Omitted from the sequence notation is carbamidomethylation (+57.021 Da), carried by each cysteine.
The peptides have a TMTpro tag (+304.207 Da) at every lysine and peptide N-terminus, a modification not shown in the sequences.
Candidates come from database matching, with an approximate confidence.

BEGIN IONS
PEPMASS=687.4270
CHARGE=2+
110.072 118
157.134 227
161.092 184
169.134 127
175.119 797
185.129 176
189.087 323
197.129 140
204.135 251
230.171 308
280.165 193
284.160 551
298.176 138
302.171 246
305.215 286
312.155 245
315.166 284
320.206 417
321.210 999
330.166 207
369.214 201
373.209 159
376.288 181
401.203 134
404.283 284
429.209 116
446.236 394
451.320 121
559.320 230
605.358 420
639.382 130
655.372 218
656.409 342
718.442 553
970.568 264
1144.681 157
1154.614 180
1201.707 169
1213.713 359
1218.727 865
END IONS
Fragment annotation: y1 +R (175.119); y6 (656.409); y9 +SNI (970.568); b1 +V (404.283); b3 +SN (605.358); b4 +I (718.442); y6-NH3 (639.382); a1 (376.288); internal PVT-H2O (280.165); internal PVT (298.176); internal SNI (315.166); internal PVTA (369.214); intact tag (305.215)
Match: VSNIPVTAIR
ID confidence: fairly confident
PTMs: only the fixed ones | Chemical formula: C55[13C]7H109N15[15N]2O17 | Calculated mass: 1372.8363 Da | Error: +2.3 ppm | Intensity explained: 35% | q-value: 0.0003 | Species: Homo sapiens | Observed mass: 1372.839 Da | Order taken from the database: S2-N3, P5-I9

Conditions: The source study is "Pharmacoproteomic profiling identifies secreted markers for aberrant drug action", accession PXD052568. The sample under study is from Homo sapiens. Sample details: strain: HepaRG. Digestion of the proteins employed trypsin.